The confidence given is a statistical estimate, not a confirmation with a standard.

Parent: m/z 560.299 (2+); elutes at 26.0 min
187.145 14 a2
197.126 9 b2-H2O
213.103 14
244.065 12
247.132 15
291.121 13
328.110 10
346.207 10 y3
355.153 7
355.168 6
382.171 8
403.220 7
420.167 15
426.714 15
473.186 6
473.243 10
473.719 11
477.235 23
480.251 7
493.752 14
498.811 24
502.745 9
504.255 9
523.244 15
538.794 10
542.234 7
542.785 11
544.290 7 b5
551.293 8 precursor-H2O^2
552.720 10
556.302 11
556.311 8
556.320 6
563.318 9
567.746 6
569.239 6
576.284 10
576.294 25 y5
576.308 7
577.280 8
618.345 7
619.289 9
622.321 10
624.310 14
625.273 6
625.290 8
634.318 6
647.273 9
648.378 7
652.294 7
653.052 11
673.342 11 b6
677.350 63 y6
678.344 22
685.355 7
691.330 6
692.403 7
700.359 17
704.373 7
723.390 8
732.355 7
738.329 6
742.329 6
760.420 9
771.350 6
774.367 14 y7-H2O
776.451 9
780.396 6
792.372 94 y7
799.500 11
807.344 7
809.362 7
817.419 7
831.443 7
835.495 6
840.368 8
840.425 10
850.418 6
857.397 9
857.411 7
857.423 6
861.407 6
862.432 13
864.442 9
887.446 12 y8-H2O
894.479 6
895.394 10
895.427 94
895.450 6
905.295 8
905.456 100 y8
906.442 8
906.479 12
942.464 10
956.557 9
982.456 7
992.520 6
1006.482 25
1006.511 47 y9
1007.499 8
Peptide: ITLDTETQAK - 0.99
Calculated monoisotopic mass: 1118.5819 Da; Backbone bonds with an ion: 7 of 9; From protein: Glycoside hydrolase family 38 central domain-containing protein (NEF87_001227, A0ABY6HN65); Position in protein: 700-709; Taxon: Candidatus Lokiarchaeum; Stretches of unproven order: Q8-K10

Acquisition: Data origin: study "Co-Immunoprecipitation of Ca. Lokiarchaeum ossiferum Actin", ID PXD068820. The material is from Candidatus Lokiarchaeum ossiferum. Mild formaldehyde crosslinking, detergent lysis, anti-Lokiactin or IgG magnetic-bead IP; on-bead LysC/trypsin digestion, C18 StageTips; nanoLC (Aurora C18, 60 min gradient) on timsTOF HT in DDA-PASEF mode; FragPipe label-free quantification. Sample details: material: formaldehyde-crosslinked cell lysate; treatment: IgG beads (control); extract: immunoprecipitation, on-bead digest. Enzyme used for proteolysis: trypsin. Note that the instrument was timsTOF HT.